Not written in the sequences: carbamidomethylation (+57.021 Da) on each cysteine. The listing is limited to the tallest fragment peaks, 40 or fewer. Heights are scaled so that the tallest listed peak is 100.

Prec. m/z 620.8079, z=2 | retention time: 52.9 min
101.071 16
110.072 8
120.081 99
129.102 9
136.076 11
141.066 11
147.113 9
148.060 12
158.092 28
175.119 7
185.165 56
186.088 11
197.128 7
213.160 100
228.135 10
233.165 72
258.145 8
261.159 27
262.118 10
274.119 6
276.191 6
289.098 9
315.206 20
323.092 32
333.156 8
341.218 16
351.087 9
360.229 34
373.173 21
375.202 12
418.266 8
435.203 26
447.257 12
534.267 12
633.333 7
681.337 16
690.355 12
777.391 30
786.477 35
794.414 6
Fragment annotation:
y1 147.113
y3 435.203
y4 534.267
y5 681.337
y6 794.414
b2 186.088
b3 333.156
y1-H2O 129.102
y2-NH3 258.145
y6-NH3 777.391
a2 158.092
int(LFV) 360.229
int(FNL) 375.202
Imm-Q 101.071
Imm-F 120.081
Likeliest peptide: NAFNLFVCQK (confidence 99%)
Mods: only the fixed ones
Chemical formula: C56H85N15O15S
Calculated monoisotopic mass: 1239.6070 Da
Explained intensity: 38%
Bonds covered: 7 of 9
Protein: DNA damage-binding protein 1 (Ddb1, Q3U1J4)
Observed mass: 1239.601 Da
Cleavage: one end was not made by the enzyme

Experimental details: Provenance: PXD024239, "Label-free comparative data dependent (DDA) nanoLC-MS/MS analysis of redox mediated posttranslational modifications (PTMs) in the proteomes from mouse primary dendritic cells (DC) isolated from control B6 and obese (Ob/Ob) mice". Derived from Mus musculus. Protein cleavage by trypsin. Spectrometer: Q Exactive HF.